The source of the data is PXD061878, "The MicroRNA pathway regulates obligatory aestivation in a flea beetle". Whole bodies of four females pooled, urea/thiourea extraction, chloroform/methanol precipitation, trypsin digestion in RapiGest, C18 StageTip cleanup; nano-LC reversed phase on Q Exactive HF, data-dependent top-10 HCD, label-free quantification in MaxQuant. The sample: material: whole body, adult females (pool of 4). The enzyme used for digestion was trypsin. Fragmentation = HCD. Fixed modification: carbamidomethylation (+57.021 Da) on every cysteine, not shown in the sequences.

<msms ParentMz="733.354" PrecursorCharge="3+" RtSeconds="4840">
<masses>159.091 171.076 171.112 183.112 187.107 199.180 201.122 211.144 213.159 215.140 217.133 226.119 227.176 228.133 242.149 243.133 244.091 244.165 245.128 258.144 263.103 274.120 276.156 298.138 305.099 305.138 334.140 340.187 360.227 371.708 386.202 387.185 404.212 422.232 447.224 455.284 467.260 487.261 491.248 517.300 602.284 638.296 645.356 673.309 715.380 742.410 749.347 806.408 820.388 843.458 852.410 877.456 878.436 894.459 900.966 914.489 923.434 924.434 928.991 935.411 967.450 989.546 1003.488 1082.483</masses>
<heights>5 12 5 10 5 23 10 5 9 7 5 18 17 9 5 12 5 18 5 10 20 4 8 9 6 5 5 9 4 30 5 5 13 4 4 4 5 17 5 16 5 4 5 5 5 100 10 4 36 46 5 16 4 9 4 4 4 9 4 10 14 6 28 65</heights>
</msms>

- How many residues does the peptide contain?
  A total of 18 residues.

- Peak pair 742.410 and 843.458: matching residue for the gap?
  gap=101.048; residue=threonine (T); residue mass=101.048

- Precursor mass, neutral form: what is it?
  Multiplying (m/z − 1.00728) by 3 gives a neutral mass of 2197.040 Da.

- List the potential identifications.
  FPLEFDAFDLCTPQLQEK, probability 0.99

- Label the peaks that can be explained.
  276.156,y2
404.212,y3
517.300,y4
645.356,y5
742.410,y6
371.708,y6++
843.458,y7
422.232,y7++
1003.488,y8
245.128,b2
487.261,b4
749.347,b6
820.388,b7
967.450,b8
1082.483,b9
258.144,y2-H2O
386.202,y3-H2O
387.185,y3-NH3
217.133,a2
211.144,internal PL
215.140,internal LE-CO
226.119,internal PQ
242.149,internal QL
243.133,internal LE
263.103,internal FD
274.120,internal LC
334.140,internal FDA
340.187,internal PLE
447.224,internal AFDL
467.260,internal PQLQ
602.284,internal PLEFD

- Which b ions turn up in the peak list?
  b2, b4, b6, b7, b8 and b9.

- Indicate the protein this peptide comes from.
  Ubiquitin carboxyl-terminal hydrolase (PSYICH_LOCUS5605, A0A9P0CRN2), residues 338 to 355.

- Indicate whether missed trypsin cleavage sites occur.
  None present.